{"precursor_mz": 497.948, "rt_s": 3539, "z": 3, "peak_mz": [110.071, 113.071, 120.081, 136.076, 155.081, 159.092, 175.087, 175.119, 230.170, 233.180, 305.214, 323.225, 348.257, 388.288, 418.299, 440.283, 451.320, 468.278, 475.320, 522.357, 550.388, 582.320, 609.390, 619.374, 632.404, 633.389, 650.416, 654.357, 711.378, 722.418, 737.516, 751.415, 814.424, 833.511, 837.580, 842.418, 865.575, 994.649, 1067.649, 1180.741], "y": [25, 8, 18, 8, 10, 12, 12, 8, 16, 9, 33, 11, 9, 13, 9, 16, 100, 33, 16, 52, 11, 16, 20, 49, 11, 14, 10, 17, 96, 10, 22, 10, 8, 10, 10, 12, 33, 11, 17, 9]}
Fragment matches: y1 451.320 | y2 522.357 | y3 650.416 | b1 468.278 | b2 654.357 | b3 711.378 | b4 842.418 | y3-H2O 632.404 | y3-NH3 633.389 | a1 440.283 | a4 814.424 | immonium Y 136.076 | immonium W 159.092 | whole tag 305.214
Best match: (tmtpro)-YWGMQAK(tmtpro), 99%
Modifications: a TMTpro tag on the N-terminus and a TMTpro tag on K7; Backbone bonds with an ion: 6 of 6; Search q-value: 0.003; Protein match: Membrane-associated phosphatidylinositol transfer protein 1 (Pitpnm1, Q5U2N3); Position in protein: 199-205; Order not shown by the fragments: none

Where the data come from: Sample: Rattus norvegicus. Digestion enzyme: trypsin. Acquisition was done on Q Exactive HF.